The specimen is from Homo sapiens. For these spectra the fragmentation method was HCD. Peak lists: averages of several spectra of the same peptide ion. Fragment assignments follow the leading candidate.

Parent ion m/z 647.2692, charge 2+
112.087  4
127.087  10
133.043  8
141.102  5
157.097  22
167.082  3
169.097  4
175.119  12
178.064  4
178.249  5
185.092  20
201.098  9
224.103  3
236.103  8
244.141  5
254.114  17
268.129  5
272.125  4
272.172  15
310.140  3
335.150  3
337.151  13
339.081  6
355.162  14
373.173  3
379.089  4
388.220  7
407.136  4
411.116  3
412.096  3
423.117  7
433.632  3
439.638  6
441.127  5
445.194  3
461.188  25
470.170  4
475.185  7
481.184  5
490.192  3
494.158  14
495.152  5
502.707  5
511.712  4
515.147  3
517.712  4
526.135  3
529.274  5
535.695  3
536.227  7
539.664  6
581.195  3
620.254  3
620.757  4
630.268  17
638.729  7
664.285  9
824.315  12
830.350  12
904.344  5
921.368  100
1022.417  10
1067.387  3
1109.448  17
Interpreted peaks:
175.119  y(1)
536.227  y(4)
664.285  y(5)
824.315  y(6)
921.368  y(7)
461.188  y(7)²⁺
1022.417  y(8)
511.712  y(8)²⁺
1109.448  y(9)
185.092  b(2)
272.125  b(3)
373.173  b(4)
244.141  y(2)-H2O
904.344  y(7)-NH3
502.707  y(8)-H2O²⁺
167.082  b(2)-H2O
254.114  b(3)-H2O
355.162  b(4)-H2O
157.097  a(2)
112.087  immonium R-NH3
133.043  immonium C(cam)
Candidates, best first:
  SPSTPC[Carbamidomethyl]QNC[Carbamidomethyl]SR	99%
Modified residues: carbamidomethylation on C6 and carbamidomethylation on C9
Theoretical neutral mass: 1292.5238 Da
Explained intensity: 55%
Species: Homo sapiens
Residues the ladder does not order: S1-P2, N8-S10